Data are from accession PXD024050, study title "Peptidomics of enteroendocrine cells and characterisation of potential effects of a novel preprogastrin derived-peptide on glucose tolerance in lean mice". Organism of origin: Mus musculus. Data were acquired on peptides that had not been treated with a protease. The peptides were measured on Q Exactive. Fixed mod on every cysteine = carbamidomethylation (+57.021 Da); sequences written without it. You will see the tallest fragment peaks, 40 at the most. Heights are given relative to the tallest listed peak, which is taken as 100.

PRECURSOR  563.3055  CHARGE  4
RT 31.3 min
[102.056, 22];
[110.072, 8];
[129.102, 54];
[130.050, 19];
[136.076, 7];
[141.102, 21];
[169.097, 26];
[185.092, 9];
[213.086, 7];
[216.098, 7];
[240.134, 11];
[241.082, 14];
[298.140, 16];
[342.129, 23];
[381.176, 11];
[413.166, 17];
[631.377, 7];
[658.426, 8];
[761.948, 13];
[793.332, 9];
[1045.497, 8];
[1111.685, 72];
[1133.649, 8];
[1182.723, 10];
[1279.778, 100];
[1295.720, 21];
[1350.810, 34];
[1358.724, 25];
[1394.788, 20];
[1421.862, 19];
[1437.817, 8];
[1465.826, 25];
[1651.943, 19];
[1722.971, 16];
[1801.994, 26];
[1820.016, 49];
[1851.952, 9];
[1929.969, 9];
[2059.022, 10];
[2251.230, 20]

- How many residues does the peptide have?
  Number of residues: 22.

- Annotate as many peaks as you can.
  658.426 = y6, 1111.685 = y10, 1182.723 = y11, 1279.778 = y12, 1350.810 = y13, 1421.862 = y14, 761.948 = y15^2+, 1651.943 = y16, 1722.971 = y17, 1820.016 = y18, 130.050 = b1, 129.102 = y1-H2O, 631.377 = y12-H2O^2+, 241.082 = b2-H2O, 342.129 = b3-H2O, 413.166 = b4-H2O, 102.056 = a1, 141.102 = AP-CO internal, 169.097 = AP internal, 185.092 = SP internal, 240.134 = APA internal, 298.140 = PAE internal

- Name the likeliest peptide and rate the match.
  {"[Acetyl]-SETAPAETAAPAPVEKSPAKKK": "99%"}

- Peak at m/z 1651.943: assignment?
  m/z 1651.943 is identified as y16, representing the last 16 residues (ETAAPAPVEKSPAKKK), charge 1+.

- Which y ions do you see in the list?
  y6, y10, y11, y12, y13, y14, y15, y16, y17 and y18.

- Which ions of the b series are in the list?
  b1.